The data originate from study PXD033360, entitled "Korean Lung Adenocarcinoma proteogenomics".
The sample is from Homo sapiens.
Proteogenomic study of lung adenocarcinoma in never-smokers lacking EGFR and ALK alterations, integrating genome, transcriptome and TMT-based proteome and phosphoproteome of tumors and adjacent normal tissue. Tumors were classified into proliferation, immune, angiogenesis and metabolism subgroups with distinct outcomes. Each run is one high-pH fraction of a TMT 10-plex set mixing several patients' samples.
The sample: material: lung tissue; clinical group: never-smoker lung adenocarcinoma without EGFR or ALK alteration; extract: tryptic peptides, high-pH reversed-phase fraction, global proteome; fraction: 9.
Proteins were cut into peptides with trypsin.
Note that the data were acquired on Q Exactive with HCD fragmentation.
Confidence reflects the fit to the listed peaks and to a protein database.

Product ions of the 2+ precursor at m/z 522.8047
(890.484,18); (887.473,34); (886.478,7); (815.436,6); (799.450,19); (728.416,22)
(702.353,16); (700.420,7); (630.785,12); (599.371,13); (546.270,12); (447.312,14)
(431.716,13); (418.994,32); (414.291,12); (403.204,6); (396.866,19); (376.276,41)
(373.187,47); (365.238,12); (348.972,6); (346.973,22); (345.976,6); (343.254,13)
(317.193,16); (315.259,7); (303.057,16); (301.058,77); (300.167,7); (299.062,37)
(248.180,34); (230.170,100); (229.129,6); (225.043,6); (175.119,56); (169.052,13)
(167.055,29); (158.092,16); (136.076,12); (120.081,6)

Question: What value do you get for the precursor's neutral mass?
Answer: That works out to 1043.595 Da: (m/z − 1.00728) × 2.

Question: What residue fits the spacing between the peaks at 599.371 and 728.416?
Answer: The spacing comes out at 129.045. That corresponds to glutamate (E), residue mass 129.043.

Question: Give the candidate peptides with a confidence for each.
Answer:
1) [+229.1629]-LAQGEAAR, 0.99

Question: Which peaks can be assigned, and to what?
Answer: y1-NH3 at 158.092, y1 at 175.119, y2-NH3 at 229.129, cleaved tag at 230.170, y3-NH3 at 300.167, a1 at 315.259, y3 at 317.193, b1 at 343.254, b2 at 414.291, b4 at 599.371, a5 at 700.420, y7 at 702.353, b5 at 728.416, b6 at 799.450

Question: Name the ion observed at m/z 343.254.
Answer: m/z 343.254 = b1; the first residue (L), charge 1+.

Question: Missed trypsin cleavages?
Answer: Missed sites: 0.

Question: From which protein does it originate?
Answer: Protein artemis (DCLRE1C, Q96SD1), residues 139 to 146.

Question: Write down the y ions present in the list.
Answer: y1, y3 and y7.